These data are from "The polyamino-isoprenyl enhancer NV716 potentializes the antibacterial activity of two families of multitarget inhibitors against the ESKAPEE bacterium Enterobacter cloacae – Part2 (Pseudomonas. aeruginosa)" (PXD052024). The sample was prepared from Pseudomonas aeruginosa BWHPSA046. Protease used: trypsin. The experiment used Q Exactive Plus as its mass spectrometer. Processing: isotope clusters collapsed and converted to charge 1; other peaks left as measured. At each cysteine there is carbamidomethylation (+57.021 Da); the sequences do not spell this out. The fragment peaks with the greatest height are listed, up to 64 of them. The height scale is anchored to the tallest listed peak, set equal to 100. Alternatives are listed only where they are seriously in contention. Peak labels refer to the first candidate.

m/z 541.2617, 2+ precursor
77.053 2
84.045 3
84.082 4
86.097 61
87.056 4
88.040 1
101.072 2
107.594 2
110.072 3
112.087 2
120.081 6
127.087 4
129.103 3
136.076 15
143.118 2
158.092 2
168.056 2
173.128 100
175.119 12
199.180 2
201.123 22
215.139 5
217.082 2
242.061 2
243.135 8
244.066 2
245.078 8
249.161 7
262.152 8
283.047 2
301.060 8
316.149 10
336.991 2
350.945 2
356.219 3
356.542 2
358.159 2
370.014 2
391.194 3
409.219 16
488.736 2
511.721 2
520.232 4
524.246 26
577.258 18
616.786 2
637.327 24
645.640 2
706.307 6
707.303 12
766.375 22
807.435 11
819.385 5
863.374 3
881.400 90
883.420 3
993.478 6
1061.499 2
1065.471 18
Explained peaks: 175.12 y1 | 409.22 y3 | 524.25 y4 | 637.33 y5 | 766.38 y6 | 881.40 y7 | 201.12 b2 | 316.15 b3 | 158.09 y1-NH3 | 488.74 y8-H2O^2 | 173.13 a2 | 215.14 internal EI-CO | 217.08 internal DE-CO | 243.14 internal EI | 245.08 internal DE | 358.16 internal LDE | 84.05 immonium E-H2O | 86.10 immonium L/I | 88.04 immonium D | 112.09 immonium R-NH3 | 120.08 immonium F
Candidates:
1) SLDEIDSFR: 99%
Mods: none | Formula: C46H72N12O18 | Calculated monoisotopic mass: 1080.5088 Da | Explained intensity: 71% | Bonds covered: 6 of 8 | Species: Pseudomonas aeruginosa | Observed mass: 1080.509 Da | Residues whose order the peaks leave open: S1-L2, S7-F8